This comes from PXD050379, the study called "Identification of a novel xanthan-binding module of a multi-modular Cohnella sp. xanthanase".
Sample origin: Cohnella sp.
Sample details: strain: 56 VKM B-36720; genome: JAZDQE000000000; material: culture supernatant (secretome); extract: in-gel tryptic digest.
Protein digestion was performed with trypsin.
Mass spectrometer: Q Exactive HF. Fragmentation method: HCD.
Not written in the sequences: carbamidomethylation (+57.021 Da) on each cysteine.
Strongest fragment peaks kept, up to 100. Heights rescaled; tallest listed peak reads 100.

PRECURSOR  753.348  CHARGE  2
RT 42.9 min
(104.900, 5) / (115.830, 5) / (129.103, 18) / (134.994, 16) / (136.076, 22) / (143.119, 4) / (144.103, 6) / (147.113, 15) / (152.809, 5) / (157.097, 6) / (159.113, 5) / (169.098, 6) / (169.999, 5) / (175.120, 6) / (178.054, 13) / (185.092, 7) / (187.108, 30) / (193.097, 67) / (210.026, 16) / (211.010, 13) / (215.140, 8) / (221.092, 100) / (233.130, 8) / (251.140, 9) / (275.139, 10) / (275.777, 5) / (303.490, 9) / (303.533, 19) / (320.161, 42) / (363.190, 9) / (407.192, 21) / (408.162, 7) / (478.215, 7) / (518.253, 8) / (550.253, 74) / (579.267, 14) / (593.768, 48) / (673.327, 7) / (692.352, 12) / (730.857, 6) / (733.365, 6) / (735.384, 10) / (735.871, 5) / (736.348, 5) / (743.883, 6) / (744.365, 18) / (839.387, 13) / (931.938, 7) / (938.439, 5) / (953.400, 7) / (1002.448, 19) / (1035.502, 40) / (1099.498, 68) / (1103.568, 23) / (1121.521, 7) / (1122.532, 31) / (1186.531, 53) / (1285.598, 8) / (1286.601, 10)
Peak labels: y1 at 147.113 | y3 at 363.190 | y4 at 478.215 | y5 at 579.267 | y6 at 692.352 | y7 at 839.387 | y8 at 1002.448 | y9 at 1099.498 | y9²⁺ at 550.253 | y10 at 1186.531 | y10²⁺ at 593.768 | y11 at 1285.598 | b2 at 221.092 | b3 at 320.161 | b4 at 407.192 | y1-H2O at 129.103 | y9-CH4SO at 1035.502 | y9-CH4SO²⁺ at 518.253 | y10-CH4SO at 1122.532 | a2 at 193.097 | int(SP-CO) at 157.097 | int(VS-CO) at 159.113 | int(VS-H2O) at 169.098 | int(SP) at 185.092 | int(VS) at 187.108 | int(IT) at 215.140 | int(PYM[Oxidation]) at 408.162 | Imm-Y at 136.076 | y11 M+1 at 1286.601
Peptide: GYVSPYM[Oxidation]ITDTDK
Match confidence: secure
Chemical formula: C66H100N14O24S
Matched intensity: 74%
Bond coverage: 10 of 12